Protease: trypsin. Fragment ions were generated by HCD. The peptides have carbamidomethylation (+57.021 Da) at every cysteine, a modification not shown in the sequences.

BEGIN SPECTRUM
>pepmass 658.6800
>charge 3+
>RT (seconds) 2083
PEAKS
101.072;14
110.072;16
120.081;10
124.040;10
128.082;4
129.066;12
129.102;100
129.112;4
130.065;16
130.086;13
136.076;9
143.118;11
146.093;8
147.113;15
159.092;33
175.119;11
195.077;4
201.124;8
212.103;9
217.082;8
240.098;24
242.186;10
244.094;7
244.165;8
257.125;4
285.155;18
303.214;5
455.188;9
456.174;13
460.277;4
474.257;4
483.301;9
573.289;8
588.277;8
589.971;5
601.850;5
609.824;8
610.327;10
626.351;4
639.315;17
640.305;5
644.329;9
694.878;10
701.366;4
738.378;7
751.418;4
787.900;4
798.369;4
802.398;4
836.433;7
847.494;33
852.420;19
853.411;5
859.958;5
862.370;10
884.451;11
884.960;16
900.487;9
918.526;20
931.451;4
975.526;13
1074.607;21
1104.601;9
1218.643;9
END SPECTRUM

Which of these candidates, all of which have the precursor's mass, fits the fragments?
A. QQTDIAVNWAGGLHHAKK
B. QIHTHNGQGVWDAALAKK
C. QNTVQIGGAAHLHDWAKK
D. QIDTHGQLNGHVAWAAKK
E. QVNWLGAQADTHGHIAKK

A - QQTDIAVNWAGGLHHAKK. Matched b and y ions by option: 10 for A, 1 for B, 1 for C, 1 for D and 1 for E.

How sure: confident
Assignments: 101.072 (a1), 110.072 (imm(H)), 129.066 (internal AG), 129.102 (y1-H2O), 130.086 (y1-NH3), 147.113 (y1), 159.092 (imm(W)), 217.082 (internal TD), 240.098 (b2-NH3), 257.125 (b2), 285.155 (internal AVN), 455.188 (b4-H2O), 456.174 (b4-NH3), 474.257 (internal HHAK), 483.301 (y4), 609.824 (y11^2), 610.327 (y11^2+i), 639.315 (b6-H2O), 694.878 (y13^2), 738.378 (b7-H2O), 751.418 (y14^2), 847.494 (y8), 852.420 (b8-H2O), 853.411 (b8-NH3), 918.526 (y9), 1104.601 (y10), 1218.643 (y11)